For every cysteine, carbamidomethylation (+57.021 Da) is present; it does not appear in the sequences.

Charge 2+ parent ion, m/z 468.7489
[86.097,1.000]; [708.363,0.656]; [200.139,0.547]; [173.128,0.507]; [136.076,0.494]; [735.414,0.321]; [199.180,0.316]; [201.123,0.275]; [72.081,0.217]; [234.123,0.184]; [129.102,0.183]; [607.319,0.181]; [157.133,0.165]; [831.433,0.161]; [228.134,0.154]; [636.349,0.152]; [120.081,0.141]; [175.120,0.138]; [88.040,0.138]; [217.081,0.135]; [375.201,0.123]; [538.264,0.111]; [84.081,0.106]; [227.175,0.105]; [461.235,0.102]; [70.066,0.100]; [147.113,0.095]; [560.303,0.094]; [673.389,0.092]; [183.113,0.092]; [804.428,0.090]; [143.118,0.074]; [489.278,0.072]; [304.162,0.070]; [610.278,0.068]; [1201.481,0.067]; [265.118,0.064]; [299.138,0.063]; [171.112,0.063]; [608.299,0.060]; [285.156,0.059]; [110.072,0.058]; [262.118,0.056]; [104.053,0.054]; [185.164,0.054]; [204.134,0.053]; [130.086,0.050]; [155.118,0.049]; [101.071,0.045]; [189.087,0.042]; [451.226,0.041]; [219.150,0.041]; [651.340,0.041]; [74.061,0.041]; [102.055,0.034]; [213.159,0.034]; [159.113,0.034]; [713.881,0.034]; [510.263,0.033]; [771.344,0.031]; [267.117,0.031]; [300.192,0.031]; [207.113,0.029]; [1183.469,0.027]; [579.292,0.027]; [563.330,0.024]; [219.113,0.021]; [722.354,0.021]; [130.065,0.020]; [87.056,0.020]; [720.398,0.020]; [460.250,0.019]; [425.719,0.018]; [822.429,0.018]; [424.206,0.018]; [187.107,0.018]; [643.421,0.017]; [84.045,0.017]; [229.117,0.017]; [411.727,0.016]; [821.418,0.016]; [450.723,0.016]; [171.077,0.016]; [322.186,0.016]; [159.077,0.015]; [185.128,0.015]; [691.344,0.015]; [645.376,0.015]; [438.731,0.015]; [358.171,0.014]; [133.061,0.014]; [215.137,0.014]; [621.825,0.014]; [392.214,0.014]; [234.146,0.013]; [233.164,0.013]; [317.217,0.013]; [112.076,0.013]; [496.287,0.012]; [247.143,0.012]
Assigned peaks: 175.120 y1 +R; 304.162 y2 +E; 375.201 y3 +A; 538.264 y4 +Y; 651.340 y5 +L; 708.363 y6 +G; 228.134 b2 +NL; 285.156 b3 +G; 358.171 y3-NH3; 691.344 y6-NH3; 804.428 y7-NH3; 87.056 a1; 200.139 a2; 84.045 Imm-E-H2O; 86.097 Imm-L/I; 102.055 Imm-E; 136.076 Imm-Y
Peptide: NLGLYAER at M+1 (prob. 85%) / SELPSTFR (prob. 10%)
Another sequence also explains some of the peaks.
Molecular formula: C41H66N12O13; Theoretical neutral mass: 934.4872 Da; Precursor neutral mass: 935.483 Da (M+1 peak)

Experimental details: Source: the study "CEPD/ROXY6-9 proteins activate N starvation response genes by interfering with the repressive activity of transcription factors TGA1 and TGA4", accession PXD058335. The biological source of the sample is Arabidopsis thaliana. Sample details: strain: Col-0; material: root; treatment: biotin 150 µM, 1 h; extract: streptavidin pull-down of biotinylated proteins. The digestion used trypsin. Tandem mass spectra were obtained on Q Exactive HF. Fragments with a clear isotope pattern were recalculated as singly charged ions.